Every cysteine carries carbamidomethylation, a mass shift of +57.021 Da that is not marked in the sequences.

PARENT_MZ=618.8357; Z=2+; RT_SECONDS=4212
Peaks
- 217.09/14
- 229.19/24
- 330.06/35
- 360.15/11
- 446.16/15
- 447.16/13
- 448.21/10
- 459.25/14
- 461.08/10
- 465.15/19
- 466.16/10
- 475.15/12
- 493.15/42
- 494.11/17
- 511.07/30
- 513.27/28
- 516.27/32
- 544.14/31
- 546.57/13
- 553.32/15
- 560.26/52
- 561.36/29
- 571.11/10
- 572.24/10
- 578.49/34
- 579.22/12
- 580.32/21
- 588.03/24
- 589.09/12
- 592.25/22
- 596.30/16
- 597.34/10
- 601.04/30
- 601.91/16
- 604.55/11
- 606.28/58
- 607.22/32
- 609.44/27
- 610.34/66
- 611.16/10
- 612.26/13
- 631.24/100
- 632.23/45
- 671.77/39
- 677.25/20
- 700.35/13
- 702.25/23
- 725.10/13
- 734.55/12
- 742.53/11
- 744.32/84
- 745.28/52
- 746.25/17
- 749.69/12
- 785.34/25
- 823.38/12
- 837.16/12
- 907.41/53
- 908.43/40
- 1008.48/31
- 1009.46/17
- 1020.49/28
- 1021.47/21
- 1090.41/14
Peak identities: 446.16 is y3, 560.26 is y4, 631.24 is y5, 744.32 is y6, 907.41 is y7, 1020.49 is y8, 217.09 is b2, 330.06 is b3, 493.15 is b4, 606.28 is b5, 677.25 is b6, 1090.41 is b9, 475.15 is b4-H2O, 465.15 is a4, 494.11 is b4 isotope, 632.23 is y5 isotope, 745.28 is y6 isotope, 1021.47 is y8 isotope
Candidate: TDLYIANWLK, probability 99%
Molecular formula: C59H89N13O16; Calculated mass: 1235.6550 Da; Explained intensity: 42%; Backbone bonds with an ion: 7 of 9; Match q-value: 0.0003; Order taken from the database: T1-D2, W8-L9

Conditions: Untargeted LC-MS runs of samples labelled Opuntia (prickly pear cactus), in two groups coded E and EndoR that were acquired on different occasions. Digest: trypsin. Fragmentation by CID. Fragment tolerance: 0.5 m/z.